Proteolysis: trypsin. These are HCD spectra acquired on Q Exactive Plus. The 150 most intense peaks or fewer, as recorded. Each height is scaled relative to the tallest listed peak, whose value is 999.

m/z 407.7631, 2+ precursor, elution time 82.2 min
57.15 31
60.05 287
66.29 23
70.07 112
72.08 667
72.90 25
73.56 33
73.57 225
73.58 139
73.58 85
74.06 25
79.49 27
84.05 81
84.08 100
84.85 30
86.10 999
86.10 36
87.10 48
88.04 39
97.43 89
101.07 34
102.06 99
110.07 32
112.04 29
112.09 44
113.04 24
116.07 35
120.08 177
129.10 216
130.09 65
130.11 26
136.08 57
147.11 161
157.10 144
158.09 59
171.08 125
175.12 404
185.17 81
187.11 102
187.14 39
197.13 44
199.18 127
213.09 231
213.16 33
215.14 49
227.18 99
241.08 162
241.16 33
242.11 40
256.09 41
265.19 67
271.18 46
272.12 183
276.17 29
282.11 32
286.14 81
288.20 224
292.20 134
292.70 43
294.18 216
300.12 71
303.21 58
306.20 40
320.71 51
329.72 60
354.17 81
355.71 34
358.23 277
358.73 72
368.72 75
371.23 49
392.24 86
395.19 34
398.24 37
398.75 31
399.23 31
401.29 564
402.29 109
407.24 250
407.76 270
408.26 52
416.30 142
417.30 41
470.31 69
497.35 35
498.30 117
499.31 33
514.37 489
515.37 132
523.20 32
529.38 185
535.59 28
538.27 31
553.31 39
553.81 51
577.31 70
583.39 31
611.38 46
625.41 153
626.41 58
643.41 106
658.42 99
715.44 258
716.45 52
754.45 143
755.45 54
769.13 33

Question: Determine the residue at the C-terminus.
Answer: That is arginine (R).

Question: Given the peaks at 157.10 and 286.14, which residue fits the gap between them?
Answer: The distance between the peaks is 129.04, which fits the residue mass of glutamate (E), 129.04.

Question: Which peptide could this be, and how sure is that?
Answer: GVEKLLR, 0.85; or VGEKLLR, 0.10
Two adjacent residues could be the other way round.

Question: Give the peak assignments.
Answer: {"72.08": "imm. V", "84.05": "imm. E-H2O", "84.08": "imm. K-NH3", "86.10": "imm. L/I", "87.10": "imm. L/I isotope", "102.06": "imm. E", "112.09": "imm. R-NH3", "129.10": "a(2)", "130.11": "a(2) isotope", "157.10": "b(2)", "158.09": "y(1)-NH3", "175.12": "y(1)", "265.19": "y(4)^2+", "271.18": "y(2)-NH3", "286.14": "b(3)", "288.20": "y(2)", "329.72": "y(5)^2+", "401.29": "y(3)", "402.29": "y(3) isotope", "407.76": "prec^2+", "408.26": "prec^2+ isotope", "529.38": "y(4)", "658.42": "y(5)"}

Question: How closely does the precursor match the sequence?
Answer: The error is +5.4 ppm relative to the theoretical m/z of 407.7609.

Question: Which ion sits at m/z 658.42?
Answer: That's y(5) at m/z 658.42, in other words the last 5 residues (EKLLR), charge 1+.

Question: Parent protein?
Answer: Fanconi anemia group D2 protein homolog (Fancd2, Q80V62), residues 396 to 402.